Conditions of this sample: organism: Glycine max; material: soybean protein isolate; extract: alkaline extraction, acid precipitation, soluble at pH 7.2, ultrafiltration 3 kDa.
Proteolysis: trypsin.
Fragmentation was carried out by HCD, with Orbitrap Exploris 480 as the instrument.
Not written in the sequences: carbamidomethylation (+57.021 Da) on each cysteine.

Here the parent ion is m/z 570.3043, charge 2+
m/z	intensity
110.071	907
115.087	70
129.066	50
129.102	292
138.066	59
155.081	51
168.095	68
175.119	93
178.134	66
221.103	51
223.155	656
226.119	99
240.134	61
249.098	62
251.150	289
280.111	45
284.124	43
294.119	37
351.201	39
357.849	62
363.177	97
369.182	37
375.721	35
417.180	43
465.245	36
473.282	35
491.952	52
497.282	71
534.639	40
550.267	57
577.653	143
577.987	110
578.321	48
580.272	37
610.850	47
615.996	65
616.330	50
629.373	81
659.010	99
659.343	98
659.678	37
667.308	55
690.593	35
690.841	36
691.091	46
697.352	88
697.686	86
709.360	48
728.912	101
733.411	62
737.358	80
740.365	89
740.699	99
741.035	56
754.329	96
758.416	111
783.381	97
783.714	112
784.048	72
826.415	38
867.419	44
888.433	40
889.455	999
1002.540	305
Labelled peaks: 175.119 y1 +R | 473.282 y4 +IQG | 629.373 y5 +K[+27.9949] | 758.416 y6 +E | 889.455 y7 +M | 1002.540 y8 +I | 251.150 b2 +HI | 223.155 a2 | 417.180 internal MEK[+27.9949] | 110.071 immonium H
Assignment: HIMEK[+27.9949]IQGR
Assignment confidence: fairly high
Modifications: formylation on K5 | Elemental formula: C48H82N16O14S | Monoisotopic mass: 1138.5917 Da | Precursor error: +2.0 ppm | Bonds covered: 6 of 8 | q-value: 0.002 | Measured neutral mass: 1138.594 Da | Residues whose order the peaks leave open: I6-G8